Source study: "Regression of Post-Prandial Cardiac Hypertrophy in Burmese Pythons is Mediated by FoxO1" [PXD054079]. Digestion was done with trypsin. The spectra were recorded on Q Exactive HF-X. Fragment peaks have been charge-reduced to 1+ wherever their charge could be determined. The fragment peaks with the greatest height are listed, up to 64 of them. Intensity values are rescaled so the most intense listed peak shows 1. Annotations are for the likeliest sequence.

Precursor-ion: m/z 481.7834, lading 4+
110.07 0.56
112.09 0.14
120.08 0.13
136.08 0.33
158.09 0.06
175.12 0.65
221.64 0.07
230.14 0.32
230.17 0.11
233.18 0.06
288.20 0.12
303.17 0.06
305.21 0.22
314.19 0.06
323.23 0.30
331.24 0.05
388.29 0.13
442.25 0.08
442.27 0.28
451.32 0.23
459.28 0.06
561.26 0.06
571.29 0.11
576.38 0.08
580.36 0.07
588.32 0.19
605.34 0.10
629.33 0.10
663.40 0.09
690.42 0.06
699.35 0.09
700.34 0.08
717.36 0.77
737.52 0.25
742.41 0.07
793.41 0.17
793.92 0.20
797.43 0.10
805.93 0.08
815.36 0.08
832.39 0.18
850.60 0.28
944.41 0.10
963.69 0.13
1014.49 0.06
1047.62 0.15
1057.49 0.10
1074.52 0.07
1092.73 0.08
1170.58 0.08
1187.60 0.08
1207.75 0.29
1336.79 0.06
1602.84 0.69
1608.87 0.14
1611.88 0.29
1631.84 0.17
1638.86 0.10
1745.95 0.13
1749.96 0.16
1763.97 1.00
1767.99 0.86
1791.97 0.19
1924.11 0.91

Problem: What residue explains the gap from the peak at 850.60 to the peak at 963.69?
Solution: A difference of 113.09 is observed; it matches leucine or isoleucine (L/I), residue mass 113.08.

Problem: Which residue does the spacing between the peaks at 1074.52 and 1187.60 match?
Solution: The residue mass of leucine or isoleucine (L/I) is 113.08, which matches the gap of 113.08.

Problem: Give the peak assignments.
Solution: {"112.09": "imm R-NH3", "158.09": "y1-NH3", "175.12": "y1", "230.14": "y3 2+", "305.21": "tag ion", "314.19": "y2-NH3", "442.25": "y3-NH3", "459.28": "y3", "571.29": "y4-NH3", "588.32": "y4", "699.35": "y5-H2O", "700.34": "y5-NH3", "717.36": "y5", "737.52": "b1", "815.36": "y6-NH3", "832.39": "y6", "850.60": "b2", "944.41": "y7-NH3", "963.69": "b3", "1057.49": "y8-NH3", "1074.52": "y8", "1092.73": "b4", "1170.58": "y9-NH3", "1187.60": "y9", "1207.75": "b5", "1336.79": "b6", "1924.11": "parent"}

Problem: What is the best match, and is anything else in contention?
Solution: [TMTpro]-K[TMTpro]ILEDEEQRR
Assignment confidence: 0.99
Alternatives: none found

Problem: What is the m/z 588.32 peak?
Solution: What appears at m/z 588.32 is y4, namely the last 4 residues (EQRR), charge 1+.

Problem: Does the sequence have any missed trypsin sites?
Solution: The chain stayed uncut after K1 and R9, which makes 2.

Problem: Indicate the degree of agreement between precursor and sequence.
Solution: Theoretical m/z 481.7831; mass error +0.5 ppm.

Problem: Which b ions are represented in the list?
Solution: b1, b2, b3, b4, b5 and b6.